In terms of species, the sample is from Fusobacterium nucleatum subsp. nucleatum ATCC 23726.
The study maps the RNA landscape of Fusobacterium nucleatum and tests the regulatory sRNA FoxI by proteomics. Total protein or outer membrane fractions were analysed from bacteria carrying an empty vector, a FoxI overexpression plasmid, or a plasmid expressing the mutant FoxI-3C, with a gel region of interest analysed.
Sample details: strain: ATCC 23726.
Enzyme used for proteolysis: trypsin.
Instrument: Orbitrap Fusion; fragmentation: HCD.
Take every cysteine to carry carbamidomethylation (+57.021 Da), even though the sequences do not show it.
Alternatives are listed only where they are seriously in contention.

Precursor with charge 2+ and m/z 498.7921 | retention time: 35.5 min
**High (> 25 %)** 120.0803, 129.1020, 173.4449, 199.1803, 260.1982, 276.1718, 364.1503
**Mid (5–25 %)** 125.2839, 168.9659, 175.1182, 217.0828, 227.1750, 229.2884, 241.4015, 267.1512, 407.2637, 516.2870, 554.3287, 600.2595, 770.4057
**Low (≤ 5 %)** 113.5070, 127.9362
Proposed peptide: LISEFFKI (98%)
Modifications: none
Molecular formula: C50H77N9O12
Mass error: +0.5 ppm
Intensity explained: 60%
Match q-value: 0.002
Protein match: M18 family aminopeptidase (HMPREF0397_1392, D5RDV7)
Taxon: Fusobacterium nucleatum
Order not fixed by the main ion series: S3-E4, K7-I8
Annotation:
immonium F 120.0803
a2 199.1803
int. SE 217.0828
b2 227.1750
y2 260.1982
int. FK 276.1718
int. SEF 364.1503
y3 407.2637
y4 554.3287
y6 770.4057